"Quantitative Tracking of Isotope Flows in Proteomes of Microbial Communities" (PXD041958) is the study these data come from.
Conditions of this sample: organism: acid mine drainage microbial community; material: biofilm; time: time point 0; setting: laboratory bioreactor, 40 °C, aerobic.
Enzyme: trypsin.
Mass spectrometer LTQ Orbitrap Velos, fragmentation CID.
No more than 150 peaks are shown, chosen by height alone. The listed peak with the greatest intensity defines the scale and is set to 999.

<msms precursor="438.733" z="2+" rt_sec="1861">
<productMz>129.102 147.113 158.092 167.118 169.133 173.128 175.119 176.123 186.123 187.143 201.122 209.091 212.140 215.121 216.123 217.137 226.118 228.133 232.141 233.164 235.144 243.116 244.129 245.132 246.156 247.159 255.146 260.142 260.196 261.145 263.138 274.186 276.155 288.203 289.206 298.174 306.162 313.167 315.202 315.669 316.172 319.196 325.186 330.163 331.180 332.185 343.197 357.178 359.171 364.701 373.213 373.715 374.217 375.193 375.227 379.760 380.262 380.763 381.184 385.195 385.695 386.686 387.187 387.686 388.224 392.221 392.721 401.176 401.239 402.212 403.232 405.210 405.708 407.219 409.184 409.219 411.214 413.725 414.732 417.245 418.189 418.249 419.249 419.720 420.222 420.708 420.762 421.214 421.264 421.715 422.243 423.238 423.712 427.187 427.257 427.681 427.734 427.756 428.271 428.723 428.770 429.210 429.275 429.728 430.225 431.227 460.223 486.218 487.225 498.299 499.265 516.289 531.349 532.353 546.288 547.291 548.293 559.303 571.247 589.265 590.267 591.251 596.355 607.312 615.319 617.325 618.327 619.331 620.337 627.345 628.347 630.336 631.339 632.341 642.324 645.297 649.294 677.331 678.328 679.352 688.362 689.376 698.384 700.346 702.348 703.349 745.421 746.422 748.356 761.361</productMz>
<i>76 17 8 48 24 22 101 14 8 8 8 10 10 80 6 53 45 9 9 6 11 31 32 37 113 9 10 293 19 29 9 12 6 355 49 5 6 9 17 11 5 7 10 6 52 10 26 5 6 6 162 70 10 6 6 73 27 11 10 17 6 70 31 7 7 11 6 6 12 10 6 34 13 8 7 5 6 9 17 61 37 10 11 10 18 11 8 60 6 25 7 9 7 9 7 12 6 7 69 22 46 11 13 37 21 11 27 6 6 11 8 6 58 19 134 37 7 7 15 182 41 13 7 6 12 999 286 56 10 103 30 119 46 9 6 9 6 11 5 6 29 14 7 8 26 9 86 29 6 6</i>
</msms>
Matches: {"MKAEEIR": "firm"}
PTMs: none
Formula: C36H65N11O12S
Monoisotopic mass: 875.4535 Da
Share of listed intensity explained: 59%
Measured neutral mass: 875.451 Da
Ions assigned: 175.119 y_1, 288.203 y_2, 417.245 y_3, 546.288 y_4, 617.325 y_5, 745.421 y_6, 373.213 y_6^2+, 260.142 b_2, 331.180 b_3, 460.223 b_4, 589.265 b_5, 702.348 b_6, 158.092 y_1-NH3, 364.701 y_6-NH3^2+, 243.116 b_2-NH3, 313.167 b_3-H2O, 429.728 precursor-H2O^2+, 176.123 y_1 isotope, 261.145 b_2 isotope, 289.206 y_2 isotope, 332.185 b_3 isotope, 373.715 y_6^2+ isotope, 374.217 y_6^2+ 2nd isotope, 418.249 y_3 isotope, 547.291 y_4 isotope, 548.293 y_4 2nd isotope, 590.267 b_5 isotope, 618.327 y_5 isotope, 619.331 y_5 2nd isotope, 620.337 y_5 3rd isotope, 703.349 b_6 isotope, 746.422 y_6 isotope